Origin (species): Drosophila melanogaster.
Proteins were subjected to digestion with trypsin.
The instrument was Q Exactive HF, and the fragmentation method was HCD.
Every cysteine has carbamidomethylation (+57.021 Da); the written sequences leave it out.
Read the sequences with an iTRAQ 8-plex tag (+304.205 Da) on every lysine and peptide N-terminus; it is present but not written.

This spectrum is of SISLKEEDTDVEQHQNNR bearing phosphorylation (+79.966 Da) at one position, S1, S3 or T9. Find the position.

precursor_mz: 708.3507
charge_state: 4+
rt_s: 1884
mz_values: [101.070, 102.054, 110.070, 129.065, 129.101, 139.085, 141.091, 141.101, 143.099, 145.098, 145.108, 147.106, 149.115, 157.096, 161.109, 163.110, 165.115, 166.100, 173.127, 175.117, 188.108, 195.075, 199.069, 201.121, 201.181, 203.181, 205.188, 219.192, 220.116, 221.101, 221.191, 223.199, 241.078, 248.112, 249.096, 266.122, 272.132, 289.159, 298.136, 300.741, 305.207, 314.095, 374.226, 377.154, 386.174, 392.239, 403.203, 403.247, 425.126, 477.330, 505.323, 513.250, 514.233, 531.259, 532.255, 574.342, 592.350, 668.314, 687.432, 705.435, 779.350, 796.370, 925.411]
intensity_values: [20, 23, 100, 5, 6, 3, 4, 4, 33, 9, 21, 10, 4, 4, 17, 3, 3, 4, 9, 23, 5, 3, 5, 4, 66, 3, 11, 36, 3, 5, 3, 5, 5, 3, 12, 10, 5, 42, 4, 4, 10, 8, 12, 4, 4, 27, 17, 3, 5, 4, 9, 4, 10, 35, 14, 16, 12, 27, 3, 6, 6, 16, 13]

b3 at 592.350 and b4 at 705.435 can be matched with the modification on T9, but not with it on S3. A modification at T9 accounts for b1 at 392.239, b2 at 505.323 and b3 at 592.350, whereas one at S1 does not. Localized to T9: SISLKEEDT[+79.9663]DVEQHQNNR.

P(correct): 95%
Peaks accounted for: {"H immonium": 110.07, "y2": 289.16, "y4": 531.26, "y5": 668.31, "b1": 392.24, "y1": 175.12, "E immonium": 102.05, "Q immonium": 101.07, "y3": 403.20, "y6": 796.37, "b3-18": 574.34, "y7": 925.41, "b3": 592.35, "whole tag": 305.21, "y4-17": 514.23, "int. QH": 266.12, "int. IS-28": 173.13, "b2": 505.32, "y6-17": 779.35, "b4": 705.44, "y2-17": 272.13, "int. IS": 201.12, "a2": 477.33, "y3-17": 386.17, "y4-18": 513.25, "b4-18": 687.43}